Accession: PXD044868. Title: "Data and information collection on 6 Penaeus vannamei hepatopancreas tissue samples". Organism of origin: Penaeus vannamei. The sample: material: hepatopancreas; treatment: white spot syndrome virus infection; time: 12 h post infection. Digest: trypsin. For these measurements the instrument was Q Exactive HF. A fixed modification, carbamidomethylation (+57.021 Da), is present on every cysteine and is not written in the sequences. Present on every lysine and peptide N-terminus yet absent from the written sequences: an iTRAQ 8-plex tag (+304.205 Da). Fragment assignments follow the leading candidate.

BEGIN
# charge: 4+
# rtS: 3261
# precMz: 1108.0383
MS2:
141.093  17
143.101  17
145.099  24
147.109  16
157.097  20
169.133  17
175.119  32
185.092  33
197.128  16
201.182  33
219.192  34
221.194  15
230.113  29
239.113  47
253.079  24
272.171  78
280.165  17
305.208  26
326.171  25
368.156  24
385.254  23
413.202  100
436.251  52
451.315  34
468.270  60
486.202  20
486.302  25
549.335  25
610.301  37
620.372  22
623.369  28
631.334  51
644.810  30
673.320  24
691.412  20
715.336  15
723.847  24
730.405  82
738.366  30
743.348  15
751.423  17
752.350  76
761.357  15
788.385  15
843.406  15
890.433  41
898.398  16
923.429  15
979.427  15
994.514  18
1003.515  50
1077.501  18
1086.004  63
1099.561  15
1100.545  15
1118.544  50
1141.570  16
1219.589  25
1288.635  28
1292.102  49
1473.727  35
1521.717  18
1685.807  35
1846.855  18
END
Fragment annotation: {"y1": 175.12, "y2": 272.17, "y3": 385.25, "y4": 486.30, "y5": 623.37, "y6": 751.42, "y8": 994.51, "y9": 1141.57, "y10": 1288.64, "y12": 1473.73, "y14": 1685.81, "y14 2+": 843.41, "y15 2+": 923.43, "y18 2+": 1086.00, "y22 2+": 1292.10, "b1": 468.27, "b2": 631.33, "b3": 730.41, "b4": 890.43, "b5": 1003.52, "b6": 1118.54, "b7": 1219.59, "b11": 1521.72, "y16-NH3 2+": 979.43, "y18-NH3 2+": 1077.50, "b6-H2O": 1100.55, "int(GV)": 157.10, "int(PV-CO)": 169.13, "int(PS)": 185.09, "int(PV)": 197.13, "int(HT)": 239.11, "int(IDP)": 326.17, "int(PSID)": 413.20, "int(PVEC)": 486.20}
Best hit: YYVCIDTSGTGVLLPSIDPVECPDGQFFNEQHTLPR
Confidence: near certain
Mass error: -2.4 ppm | Explained intensity: 61% | Protein: Peritrophin-44-like protein (C7M84_008577, A0A3R7P1R8) | Location: 45-80 | Taxon: Penaeus vannamei | Observed mass: 4428.124 Da | Residues the ladder does not order: S8-G11, V12-L14, P15-D18, P19-E21, P23-D24, G25-Q26, N29-E30